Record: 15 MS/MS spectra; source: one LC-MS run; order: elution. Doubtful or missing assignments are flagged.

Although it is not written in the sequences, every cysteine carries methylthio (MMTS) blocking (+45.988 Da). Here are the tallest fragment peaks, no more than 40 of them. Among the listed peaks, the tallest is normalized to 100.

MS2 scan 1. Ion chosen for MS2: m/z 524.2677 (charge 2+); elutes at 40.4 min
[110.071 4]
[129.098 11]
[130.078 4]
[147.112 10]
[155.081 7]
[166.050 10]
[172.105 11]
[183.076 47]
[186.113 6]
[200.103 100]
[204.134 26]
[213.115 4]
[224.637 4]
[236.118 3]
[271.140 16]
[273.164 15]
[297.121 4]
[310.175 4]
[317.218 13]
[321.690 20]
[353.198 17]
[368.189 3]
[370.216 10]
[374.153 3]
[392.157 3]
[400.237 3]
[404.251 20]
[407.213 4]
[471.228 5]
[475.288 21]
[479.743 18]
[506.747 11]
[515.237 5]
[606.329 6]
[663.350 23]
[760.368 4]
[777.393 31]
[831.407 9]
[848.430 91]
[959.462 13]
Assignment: AQANGMASLGK
Confidence in the match: firm
Other possibilities: -
Monoisotopic mass: 1046.5179 Da | Cleavages seen: 9 of 10 | Observed mass: 1046.521 Da
Peak assignments: 147.112 [y1]; 204.134 [y2]; 317.218 [y3]; 404.251 [y4]; 475.288 [y5]; 606.329 [y6]; 663.350 [y7]; 777.393 [y8]; 848.430 [y9]; 200.103 [b2]; 271.140 [b3]; 760.368 [y8-NH3]; 831.407 [y9-NH3]; 959.462 [y10-NH3]; 479.743 [y10-H2O²⁺]; 183.076 [b2-NH3]; 172.105 [a2]

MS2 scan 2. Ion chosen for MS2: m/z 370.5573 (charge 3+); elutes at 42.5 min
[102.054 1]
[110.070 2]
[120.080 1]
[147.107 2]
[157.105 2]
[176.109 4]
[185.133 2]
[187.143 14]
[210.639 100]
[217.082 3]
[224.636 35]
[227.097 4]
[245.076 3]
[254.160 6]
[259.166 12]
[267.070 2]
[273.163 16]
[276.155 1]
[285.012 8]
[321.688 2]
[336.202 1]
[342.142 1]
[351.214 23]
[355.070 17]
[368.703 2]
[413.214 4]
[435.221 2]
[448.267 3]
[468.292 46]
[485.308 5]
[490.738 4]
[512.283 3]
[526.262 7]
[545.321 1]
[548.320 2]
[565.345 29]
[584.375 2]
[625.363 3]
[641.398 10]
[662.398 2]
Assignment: KYRPRVYK
Confidence in the match: fair
Other possibilities: -
Observed mass: 1108.650 Da
Peak assignments: 565.345 [y4]; 662.398 [y5]; 448.267 [b3]; 224.636 [b3²⁺]; 545.321 [b4]; 273.163 [b4²⁺]; 351.214 [b5²⁺]; 548.320 [y4-NH3]

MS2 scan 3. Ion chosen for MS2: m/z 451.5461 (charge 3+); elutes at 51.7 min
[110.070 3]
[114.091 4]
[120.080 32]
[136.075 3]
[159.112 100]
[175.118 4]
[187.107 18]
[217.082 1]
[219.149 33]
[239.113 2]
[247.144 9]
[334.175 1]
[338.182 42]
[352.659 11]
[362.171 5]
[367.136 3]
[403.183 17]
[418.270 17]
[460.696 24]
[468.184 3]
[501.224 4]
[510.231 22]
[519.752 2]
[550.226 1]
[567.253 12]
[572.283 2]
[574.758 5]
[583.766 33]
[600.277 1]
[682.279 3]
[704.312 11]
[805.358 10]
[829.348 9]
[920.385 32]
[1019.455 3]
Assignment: SVFVDTHNDYR
Confidence in the match: firm
Other possibilities: -
Monoisotopic mass: 1351.6157 Da | Cleavages seen: 8 of 10 | Observed mass: 1351.616 Da
Peak assignments: 175.118 [y1]; 338.182 [y2]; 567.253 [y4]; 704.312 [y5]; 352.659 [y5²⁺]; 805.358 [y6]; 403.183 [y6²⁺]; 920.385 [y7]; 460.696 [y7²⁺]; 1019.455 [y8]; 510.231 [y8²⁺]; 583.766 [y9²⁺]; 187.107 [b2]; 334.175 [b3]; 550.226 [y4-NH3]; 501.224 [y8-H2O²⁺]; 574.758 [y9-H2O²⁺]; 159.112 [a2]; 217.082 [int DT]; 219.149 [int VF-CO]; 239.113 [int TH]; 247.144 [int VF]; 362.171 [int FVD]; 367.136 [int HND]; 468.184 [int DTHN]; 110.070 [immonium H]; 120.080 [immonium F]; 136.075 [immonium Y]

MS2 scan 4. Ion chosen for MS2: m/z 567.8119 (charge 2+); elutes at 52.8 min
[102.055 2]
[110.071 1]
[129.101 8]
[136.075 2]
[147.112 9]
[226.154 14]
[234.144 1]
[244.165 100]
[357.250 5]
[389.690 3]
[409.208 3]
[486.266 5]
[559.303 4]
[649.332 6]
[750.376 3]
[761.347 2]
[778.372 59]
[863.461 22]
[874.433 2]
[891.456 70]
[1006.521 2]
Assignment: RISEYEIPK
Confidence in the match: firm
Other possibilities: -
Monoisotopic mass: 1133.6081 Da | Cleavages seen: 5 of 8 | Observed mass: 1133.609 Da
Peak assignments: 147.112 [y1]; 244.165 [y2]; 357.250 [y3]; 486.266 [b4]; 649.332 [b5]; 778.372 [b6]; 389.690 [b6²⁺]; 891.456 [b7]; 129.101 [y1-H2O]; 226.154 [y2-H2O]; 761.347 [b6-NH3]; 874.433 [b7-NH3]; 750.376 [a6]; 863.461 [a7]; 559.303 [precursor-NH3²⁺]; 102.055 [immonium E]; 136.075 [immonium Y]

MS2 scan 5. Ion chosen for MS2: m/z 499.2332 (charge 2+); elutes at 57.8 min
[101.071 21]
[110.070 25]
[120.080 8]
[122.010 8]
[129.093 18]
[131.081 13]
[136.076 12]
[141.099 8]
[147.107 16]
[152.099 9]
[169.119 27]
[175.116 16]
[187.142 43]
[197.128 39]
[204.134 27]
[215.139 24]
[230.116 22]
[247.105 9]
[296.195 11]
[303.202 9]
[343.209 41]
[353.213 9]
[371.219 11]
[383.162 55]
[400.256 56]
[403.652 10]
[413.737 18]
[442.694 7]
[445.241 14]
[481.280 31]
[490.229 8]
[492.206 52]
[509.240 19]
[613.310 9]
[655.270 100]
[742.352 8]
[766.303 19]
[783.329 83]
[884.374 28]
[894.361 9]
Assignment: LTQYCPAR
Confidence in the match: firm
Other possibilities: -
Monoisotopic mass: 996.4521 Da | Cleavages seen: 5 of 7 | Observed mass: 996.452 Da
Peak assignments: 175.116 [y1]; 343.209 [y3]; 492.206 [y4]; 783.329 [y6]; 884.374 [y7]; 442.694 [y7²⁺]; 215.139 [b2]; 766.303 [y6-NH3]; 197.128 [b2-H2O]; 187.142 [a2]; 490.229 [precursor-H2O²⁺]; 101.071 [immonium Q]; 136.076 [immonium Y]

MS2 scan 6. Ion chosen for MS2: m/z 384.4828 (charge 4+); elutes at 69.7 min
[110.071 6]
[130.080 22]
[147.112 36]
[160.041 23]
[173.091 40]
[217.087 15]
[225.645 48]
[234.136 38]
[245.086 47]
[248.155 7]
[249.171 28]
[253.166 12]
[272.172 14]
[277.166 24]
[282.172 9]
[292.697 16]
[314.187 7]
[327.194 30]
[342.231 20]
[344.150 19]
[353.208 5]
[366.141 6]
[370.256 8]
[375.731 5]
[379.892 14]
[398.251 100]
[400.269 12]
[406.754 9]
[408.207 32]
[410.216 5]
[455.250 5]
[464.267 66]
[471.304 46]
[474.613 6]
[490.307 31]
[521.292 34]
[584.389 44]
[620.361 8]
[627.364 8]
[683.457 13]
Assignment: LRQPLDEVLAKPR
Confidence in the match: firm
Other possibilities: -
Monoisotopic mass: 1533.8991 Da | Cleavages seen: 10 of 12 | Observed mass: 1533.902 Da
Peak assignments: 272.172 [y2]; 400.269 [y3]; 471.304 [y4]; 584.389 [y5]; 292.697 [y5²⁺]; 683.457 [y6]; 342.231 [y6²⁺]; 406.754 [y7²⁺]; 464.267 [y8²⁺]; 379.892 [y10³⁺]; 474.613 [y12³⁺]; 398.251 [b3]; 248.155 [b4²⁺]; 253.166 [b2-NH3]; 353.208 [b6-H2O²⁺]; 370.256 [a3]

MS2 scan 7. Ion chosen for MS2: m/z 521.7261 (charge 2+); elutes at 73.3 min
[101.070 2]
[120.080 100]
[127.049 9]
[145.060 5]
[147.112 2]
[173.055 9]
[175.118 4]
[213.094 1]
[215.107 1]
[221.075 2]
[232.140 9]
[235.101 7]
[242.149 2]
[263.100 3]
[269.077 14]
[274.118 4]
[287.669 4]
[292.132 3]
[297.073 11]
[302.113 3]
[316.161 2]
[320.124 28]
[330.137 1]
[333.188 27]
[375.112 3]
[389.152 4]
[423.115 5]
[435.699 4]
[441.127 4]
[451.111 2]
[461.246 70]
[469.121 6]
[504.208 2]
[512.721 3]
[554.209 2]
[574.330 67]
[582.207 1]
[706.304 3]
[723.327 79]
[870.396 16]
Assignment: GDFCIQTGR
Confidence in the match: firm
Other possibilities: -
Monoisotopic mass: 1041.4372 Da | Cleavages seen: 7 of 8 | Observed mass: 1041.438 Da
Peak assignments: 175.118 [y1]; 232.140 [y2]; 333.188 [y3]; 461.246 [y4]; 574.330 [y5]; 287.669 [y5²⁺]; 723.327 [y6]; 870.396 [y7]; 435.699 [y7²⁺]; 173.055 [b2]; 320.124 [b3]; 469.121 [b4]; 582.207 [b5]; 316.161 [y3-NH3]; 706.304 [y6-NH3]; 302.113 [b3-H2O]; 451.111 [b4-H2O]; 145.060 [a2]; 292.132 [a3]; 441.127 [a4]; 554.209 [a5]; 512.721 [precursor-H2O²⁺]; 242.149 [int IQ]; 263.100 [int DF]; 269.077 [int FC-CO]; 297.073 [int FC]; 101.070 [immonium Q]; 120.080 [immonium F]

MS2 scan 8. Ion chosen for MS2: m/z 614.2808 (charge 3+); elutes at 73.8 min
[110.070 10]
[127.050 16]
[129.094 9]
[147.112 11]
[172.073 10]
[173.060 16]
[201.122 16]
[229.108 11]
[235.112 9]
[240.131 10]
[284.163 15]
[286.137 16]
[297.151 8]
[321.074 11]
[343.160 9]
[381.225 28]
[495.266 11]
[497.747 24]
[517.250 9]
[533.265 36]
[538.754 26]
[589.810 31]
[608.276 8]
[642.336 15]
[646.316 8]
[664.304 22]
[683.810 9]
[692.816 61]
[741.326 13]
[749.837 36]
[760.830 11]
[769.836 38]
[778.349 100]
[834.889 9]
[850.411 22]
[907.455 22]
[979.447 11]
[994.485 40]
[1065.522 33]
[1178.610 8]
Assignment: GDLGNGCLASGAHFNPHK
Confidence in the match: firm
Other possibilities: -
Monoisotopic mass: 1839.8145 Da | Cleavages seen: 13 of 17 | Observed mass: 1839.821 Da
Peak assignments: 147.112 [y1]; 381.225 [y3]; 495.266 [y4]; 642.336 [y5]; 907.455 [y8]; 994.485 [y9]; 497.747 [y9²⁺]; 1065.522 [y10]; 533.265 [y10²⁺]; 1178.610 [y11]; 589.810 [y11²⁺]; 664.304 [y12²⁺]; 692.816 [y13²⁺]; 749.837 [y14²⁺]; 778.349 [y15²⁺]; 834.889 [y16²⁺]; 286.137 [b3]; 343.160 [b4]; 683.810 [y13-H2O²⁺]; 741.326 [y14-NH3²⁺]; 769.836 [y15-NH3²⁺]; 608.276 [precursor-H2O³⁺]; 172.073 [int GN]; 110.070 [immonium H]

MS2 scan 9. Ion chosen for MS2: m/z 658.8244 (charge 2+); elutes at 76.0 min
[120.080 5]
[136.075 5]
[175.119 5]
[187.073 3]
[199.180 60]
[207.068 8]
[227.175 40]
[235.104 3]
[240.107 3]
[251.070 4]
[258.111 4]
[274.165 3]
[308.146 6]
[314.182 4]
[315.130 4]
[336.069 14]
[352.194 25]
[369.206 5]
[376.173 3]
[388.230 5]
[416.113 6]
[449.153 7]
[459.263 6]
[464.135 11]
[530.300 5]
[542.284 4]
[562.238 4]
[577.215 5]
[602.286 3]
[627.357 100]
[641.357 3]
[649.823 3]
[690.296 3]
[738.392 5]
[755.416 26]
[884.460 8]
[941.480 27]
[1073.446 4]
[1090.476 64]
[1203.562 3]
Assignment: LLCGEQPAANVR
Confidence in the match: firm
Other possibilities: -
Monoisotopic mass: 1315.6377 Da | Cleavages seen: 10 of 11 | Observed mass: 1315.634 Da
Peak assignments: 175.119 [y1]; 388.230 [y3]; 459.263 [y4]; 530.300 [y5]; 627.357 [y6]; 314.182 [y6²⁺]; 755.416 [y7]; 884.460 [y8]; 941.480 [y9]; 1090.476 [y10]; 1203.562 [y11]; 602.286 [y11²⁺]; 227.175 [b2]; 376.173 [b3]; 562.238 [b5]; 690.296 [b6]; 738.392 [y7-NH3]; 1073.446 [y10-NH3]; 199.180 [a2]; 649.823 [precursor-H2O²⁺]; 187.073 [int GE]; 258.111 [int EQ]; 315.130 [int GEQ]; 336.069 [int CGE]; 449.153 [int LCGE]

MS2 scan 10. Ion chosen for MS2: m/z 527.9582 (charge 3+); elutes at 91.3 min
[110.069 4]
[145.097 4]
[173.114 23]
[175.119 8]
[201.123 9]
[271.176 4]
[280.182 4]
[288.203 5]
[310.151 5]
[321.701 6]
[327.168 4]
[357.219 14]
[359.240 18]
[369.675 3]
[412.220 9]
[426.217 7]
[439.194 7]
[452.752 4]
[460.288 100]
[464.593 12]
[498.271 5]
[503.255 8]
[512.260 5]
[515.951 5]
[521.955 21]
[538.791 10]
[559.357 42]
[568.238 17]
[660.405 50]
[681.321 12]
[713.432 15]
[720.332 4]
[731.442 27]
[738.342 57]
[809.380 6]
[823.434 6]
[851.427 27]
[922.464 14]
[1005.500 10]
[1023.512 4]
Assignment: ATHEEIGLATVTALR
Confidence in the match: firm
Other possibilities: -
Monoisotopic mass: 1580.8522 Da | Cleavages seen: 12 of 14 | Observed mass: 1580.853 Da
Peak assignments: 175.119 [y1]; 288.203 [y2]; 359.240 [y3]; 460.288 [y4]; 559.357 [y5]; 280.182 [y5²⁺]; 660.405 [y6]; 731.442 [y7]; 310.151 [b3]; 439.194 [b4]; 568.238 [b5]; 681.321 [b6]; 738.342 [b7]; 369.675 [b7²⁺]; 851.427 [b8]; 426.217 [b8²⁺]; 922.464 [b9]; 1023.512 [b10]; 512.260 [b10²⁺]; 271.176 [y2-NH3]; 321.701 [y6-H2O²⁺]; 713.432 [y7-H2O]; 357.219 [y7-H2O²⁺]; 720.332 [b7-H2O]; 1005.500 [b10-H2O]; 503.255 [b10-H2O²⁺]; 145.097 [a2]; 823.434 [a8]; 521.955 [precursor-H2O³⁺]; 201.123 [int TV]

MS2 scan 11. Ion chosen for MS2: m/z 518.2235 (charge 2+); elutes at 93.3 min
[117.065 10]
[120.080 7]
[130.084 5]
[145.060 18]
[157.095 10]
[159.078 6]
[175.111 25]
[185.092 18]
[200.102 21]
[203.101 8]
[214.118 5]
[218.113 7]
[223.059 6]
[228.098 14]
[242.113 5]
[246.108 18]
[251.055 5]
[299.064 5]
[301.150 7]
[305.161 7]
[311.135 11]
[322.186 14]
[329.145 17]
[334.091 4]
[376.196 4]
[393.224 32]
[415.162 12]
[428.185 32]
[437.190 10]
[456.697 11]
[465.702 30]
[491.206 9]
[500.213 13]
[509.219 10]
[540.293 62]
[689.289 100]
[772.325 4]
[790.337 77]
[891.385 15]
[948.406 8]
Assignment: SGTTCFAFR
Confidence in the match: firm
Other possibilities: -
Monoisotopic mass: 1034.4314 Da | Cleavages seen: 7 of 8 | Observed mass: 1034.432 Da
Peak assignments: 322.186 [y2]; 393.224 [y3]; 540.293 [y4]; 689.289 [y5]; 790.337 [y6]; 891.385 [y7]; 948.406 [y8]; 145.060 [b2]; 246.108 [b3]; 305.161 [y2-NH3]; 376.196 [y3-NH3]; 772.325 [y6-H2O]; 437.190 [y7-H2O²⁺]; 465.702 [y8-H2O²⁺]; 228.098 [b3-H2O]; 329.145 [b4-H2O]; 117.065 [a2]; 218.113 [a3]; 509.219 [precursor-H2O²⁺]; 159.078 [int GT]; 185.092 [int TT-H2O]; 203.101 [int TT]; 120.080 [immonium F]

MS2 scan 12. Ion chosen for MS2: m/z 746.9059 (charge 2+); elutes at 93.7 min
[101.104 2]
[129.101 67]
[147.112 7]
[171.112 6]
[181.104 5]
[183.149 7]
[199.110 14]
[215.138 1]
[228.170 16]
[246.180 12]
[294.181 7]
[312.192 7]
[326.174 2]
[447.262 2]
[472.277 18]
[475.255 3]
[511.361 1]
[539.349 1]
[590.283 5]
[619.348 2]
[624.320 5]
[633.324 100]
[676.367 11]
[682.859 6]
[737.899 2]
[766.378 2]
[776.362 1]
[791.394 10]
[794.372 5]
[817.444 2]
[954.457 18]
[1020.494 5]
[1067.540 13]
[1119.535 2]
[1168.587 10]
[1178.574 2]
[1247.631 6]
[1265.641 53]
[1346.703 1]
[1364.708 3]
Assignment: KVPTLYDGFPEVK
Confidence in the match: firm
Other possibilities: -
Monoisotopic mass: 1491.7973 Da | Cleavages seen: 11 of 12 | Observed mass: 1491.797 Da
Peak assignments: 147.112 [y1]; 246.180 [y2]; 472.277 [y4]; 619.348 [y5]; 676.367 [y6]; 791.394 [y7]; 954.457 [y8]; 1067.540 [y9]; 1168.587 [y10]; 1265.641 [y11]; 633.324 [y11²⁺]; 1364.708 [y12]; 682.859 [y12²⁺]; 228.170 [b2]; 817.444 [b7]; 1247.631 [b11]; 624.320 [b11²⁺]; 1346.703 [b12]; 129.101 [y1-H2O]; 737.899 [precursor-H2O²⁺]; 171.112 [int PT-CO]; 199.110 [int PT]; 215.138 [int TL]; 294.181 [int PTL-H2O]; 312.192 [int PTL]; 475.255 [int PTLY]; 590.283 [int PTLYD]

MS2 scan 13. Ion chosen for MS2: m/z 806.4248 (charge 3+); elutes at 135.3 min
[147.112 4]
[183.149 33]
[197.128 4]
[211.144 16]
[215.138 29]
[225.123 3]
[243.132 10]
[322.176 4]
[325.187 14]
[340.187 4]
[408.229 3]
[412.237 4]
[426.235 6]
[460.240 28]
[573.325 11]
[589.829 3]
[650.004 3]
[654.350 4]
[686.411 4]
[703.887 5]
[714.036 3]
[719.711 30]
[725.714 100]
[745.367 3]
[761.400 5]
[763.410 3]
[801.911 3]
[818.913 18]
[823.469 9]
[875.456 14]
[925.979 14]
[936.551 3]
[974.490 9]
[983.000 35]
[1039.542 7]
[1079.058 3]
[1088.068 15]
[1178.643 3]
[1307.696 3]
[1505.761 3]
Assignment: ELPINTLDDVENQIHILPSEK
Confidence in the match: firm
Other possibilities: -
Monoisotopic mass: 2416.2486 Da | Cleavages seen: 17 of 20 | Observed mass: 2416.253 Da
Peak assignments: 147.112 [y1]; 460.240 [y4]; 573.325 [y5]; 686.411 [y6]; 823.469 [y7]; 412.237 [y7²⁺]; 936.551 [y8]; 1178.643 [y10]; 589.829 [y10²⁺]; 1307.696 [y11]; 654.350 [y11²⁺]; 703.887 [y12²⁺]; 761.400 [y13²⁺]; 818.913 [y14²⁺]; 875.456 [y15²⁺]; 925.979 [y16²⁺]; 983.000 [y17²⁺]; 1039.542 [y18²⁺]; 1088.068 [y19²⁺]; 725.714 [y19³⁺]; 763.410 [y20³⁺]; 243.132 [b2]; 340.187 [b3]; 974.490 [y17-NH3²⁺]; 1079.058 [y19-H2O²⁺]; 225.123 [b2-H2O]; 322.176 [b3-H2O]; 215.138 [a2]; 183.149 [int LP-CO]; 211.144 [int LP]; 325.187 [int PIN]; 426.235 [int PINT]

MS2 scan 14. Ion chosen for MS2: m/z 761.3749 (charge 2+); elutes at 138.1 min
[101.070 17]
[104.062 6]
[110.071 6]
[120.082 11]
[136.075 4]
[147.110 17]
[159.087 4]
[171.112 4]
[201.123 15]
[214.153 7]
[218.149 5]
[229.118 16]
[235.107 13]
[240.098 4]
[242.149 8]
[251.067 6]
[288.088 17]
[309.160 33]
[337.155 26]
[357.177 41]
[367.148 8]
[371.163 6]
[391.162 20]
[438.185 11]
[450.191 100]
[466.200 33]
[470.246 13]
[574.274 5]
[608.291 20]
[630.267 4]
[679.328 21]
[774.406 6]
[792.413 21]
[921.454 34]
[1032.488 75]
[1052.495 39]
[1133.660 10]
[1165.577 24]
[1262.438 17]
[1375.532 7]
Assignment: VEQLMELAGLACAK
Confidence in the match: firm
Other possibilities: -
Monoisotopic mass: 1520.7401 Da | Cleavages seen: 11 of 13 | Observed mass: 1520.735 Da
Peak assignments: 147.110 [y1]; 218.149 [y2]; 367.148 [y3]; 438.185 [y4]; 608.291 [y6]; 679.328 [y7]; 792.413 [y8]; 921.454 [y9]; 1052.495 [y10]; 1165.577 [y11]; 229.118 [b2]; 357.177 [b3]; 201.123 [a2]; 242.149 [int LAG]; 101.070 [immonium Q]

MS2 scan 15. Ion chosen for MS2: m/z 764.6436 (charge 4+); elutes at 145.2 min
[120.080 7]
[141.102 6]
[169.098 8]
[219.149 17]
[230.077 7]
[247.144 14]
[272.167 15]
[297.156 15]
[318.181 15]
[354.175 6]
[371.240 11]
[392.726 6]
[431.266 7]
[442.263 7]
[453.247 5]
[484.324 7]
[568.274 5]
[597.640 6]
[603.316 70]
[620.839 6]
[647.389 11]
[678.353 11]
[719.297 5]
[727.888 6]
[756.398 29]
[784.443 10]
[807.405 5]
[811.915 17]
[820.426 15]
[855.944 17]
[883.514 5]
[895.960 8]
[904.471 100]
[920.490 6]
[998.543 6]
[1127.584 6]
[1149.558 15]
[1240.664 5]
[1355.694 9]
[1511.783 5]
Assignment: FVALFDNLNDVPAQGVDLEDVHYIVPR
Confidence in the match: firm
Other possibilities: -
Monoisotopic mass: 3054.5451 Da | Cleavages seen: 20 of 26 | Observed mass: 3054.545 Da
Peak assignments: 371.240 [y3]; 484.324 [y4]; 647.389 [y5]; 784.443 [y6]; 392.726 [y6²⁺]; 883.514 [y7]; 442.263 [y7²⁺]; 998.543 [y8]; 1127.584 [y9]; 1240.664 [y10]; 620.839 [y10²⁺]; 1355.694 [y11]; 678.353 [y11²⁺]; 727.888 [y12²⁺]; 1511.783 [y13]; 756.398 [y13²⁺]; 820.426 [y14²⁺]; 855.944 [y15²⁺]; 904.471 [y16²⁺]; 603.316 [y16³⁺]; 247.144 [b2]; 318.181 [b3]; 431.266 [b4]; 807.405 [b7]; 920.490 [b8]; 1149.558 [b10]; 811.915 [y14-NH3²⁺]; 895.960 [y16-NH3²⁺]; 219.149 [a2]; 141.102 [int PA-CO]; 169.098 [int PA]; 230.077 [int DN]; 297.156 [int PAQ]; 354.175 [int PAQG]; 453.247 [int PAQGV]; 568.274 [int PAQGVD]; 120.080 [immonium F]

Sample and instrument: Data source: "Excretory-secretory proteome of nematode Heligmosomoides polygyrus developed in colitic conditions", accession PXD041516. Taxon: Heligmosomoides polygyrus bakeri. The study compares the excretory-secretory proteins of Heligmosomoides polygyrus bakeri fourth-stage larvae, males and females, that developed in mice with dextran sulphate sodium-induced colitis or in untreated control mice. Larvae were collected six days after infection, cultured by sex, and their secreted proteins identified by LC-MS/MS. L4 larvae collected 6 days post infection, cultured in vitro by sex; excretory-secretory proteins trypsin digested; LC-MS/MS on LTQ Orbitrap Elite (HCD); Mascot search against NCBInr Nematoda. The sample: material: excretory-secretory products; time: L4 stage (6 days post infection). Digested with trypsin. Mass spectrometer used: LTQ Orbitrap Elite.